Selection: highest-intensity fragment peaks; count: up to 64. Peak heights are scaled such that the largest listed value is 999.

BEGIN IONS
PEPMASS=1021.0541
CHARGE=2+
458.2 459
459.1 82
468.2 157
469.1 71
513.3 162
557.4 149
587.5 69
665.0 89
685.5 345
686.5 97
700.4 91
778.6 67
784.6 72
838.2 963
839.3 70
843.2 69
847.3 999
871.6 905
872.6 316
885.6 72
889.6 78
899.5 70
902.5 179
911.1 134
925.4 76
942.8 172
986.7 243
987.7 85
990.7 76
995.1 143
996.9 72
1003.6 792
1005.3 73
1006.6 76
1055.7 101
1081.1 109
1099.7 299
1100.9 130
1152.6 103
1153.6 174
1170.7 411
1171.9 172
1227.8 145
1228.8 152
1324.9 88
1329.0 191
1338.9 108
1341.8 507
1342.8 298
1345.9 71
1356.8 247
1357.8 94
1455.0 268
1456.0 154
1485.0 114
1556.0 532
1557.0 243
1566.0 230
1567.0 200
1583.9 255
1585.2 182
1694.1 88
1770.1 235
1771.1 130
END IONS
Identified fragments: -
Call: no reliable match
Observed mass: 2040.094 Da

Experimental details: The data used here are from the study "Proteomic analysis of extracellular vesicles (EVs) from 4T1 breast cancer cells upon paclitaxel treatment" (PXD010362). Biological source: Mus musculus. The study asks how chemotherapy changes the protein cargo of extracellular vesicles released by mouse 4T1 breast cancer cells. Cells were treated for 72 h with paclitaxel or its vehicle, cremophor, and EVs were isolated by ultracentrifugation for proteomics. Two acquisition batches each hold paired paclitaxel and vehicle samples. Sample conditions: strain: 4T1; material: extracellular vesicles; treatment: vehicle (cremophor); time: 72 h; medium: EV-depleted medium with 5% FBS. Spectra from LTQ Orbitrap Elite. Fragment tolerance: 0.5 m/z.